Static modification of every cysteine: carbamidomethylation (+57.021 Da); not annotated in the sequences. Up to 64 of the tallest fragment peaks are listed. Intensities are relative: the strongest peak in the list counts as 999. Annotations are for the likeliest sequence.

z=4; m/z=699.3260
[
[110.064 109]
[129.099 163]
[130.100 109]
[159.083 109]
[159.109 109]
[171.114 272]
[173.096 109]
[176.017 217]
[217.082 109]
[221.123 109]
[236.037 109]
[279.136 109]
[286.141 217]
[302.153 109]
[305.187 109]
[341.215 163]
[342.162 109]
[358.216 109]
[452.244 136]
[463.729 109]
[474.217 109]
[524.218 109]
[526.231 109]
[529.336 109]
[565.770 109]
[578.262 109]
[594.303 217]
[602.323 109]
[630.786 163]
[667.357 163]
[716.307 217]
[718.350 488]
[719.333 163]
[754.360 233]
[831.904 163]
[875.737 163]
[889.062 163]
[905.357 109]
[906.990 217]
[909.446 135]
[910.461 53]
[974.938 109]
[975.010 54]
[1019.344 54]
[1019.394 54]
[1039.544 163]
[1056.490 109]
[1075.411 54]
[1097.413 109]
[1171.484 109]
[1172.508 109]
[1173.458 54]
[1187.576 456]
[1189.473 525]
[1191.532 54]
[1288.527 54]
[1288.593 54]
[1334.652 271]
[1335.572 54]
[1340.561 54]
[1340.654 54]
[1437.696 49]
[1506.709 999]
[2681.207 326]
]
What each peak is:
305.187,y3 +TGK
452.244,y4 +F
910.461,y8
565.770,y10^2+ +GY
1187.576,y11 +G
1334.652,y12 +F
718.350,y13^2+ +T
1506.709,y14 +A
831.904,y16^2+ +GV
974.938,y19^2+ +NDG
2681.207,y26
171.114,b2 +LG
286.141,b3 +D
474.217,b5 +TS
602.323,b6 +K
1056.490,y9-NH3
1171.484,b12-H2O
217.082,internal DT
Call: LGDTSKDENDGGVATFGGYDKSQFTGK, probability 99%
Modifications: none | Error: +0.7 ppm | Intensity explained: 42% | Cleavages seen: 15 of 26 | Observed mass: 2793.275 Da | Stretches of unproven order: T4-S5, D7-E8, N9-G11, G12-V13, G18-Y19, D20-Q23, T25-K27

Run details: Schwanniomyces etchellsii was grown in freshwater-based (YPD) or seawater-based (SW-YPD) medium and sampled at different growth stages. Proteomes were compared to find molecular features behind its halotolerance. The sample: organism: Schwanniomyces etchellsii; strain: CECT 11406; material: yeast cells. The digest was prepared with trypsin. Instrument for these spectra: TripleTOF 6600+.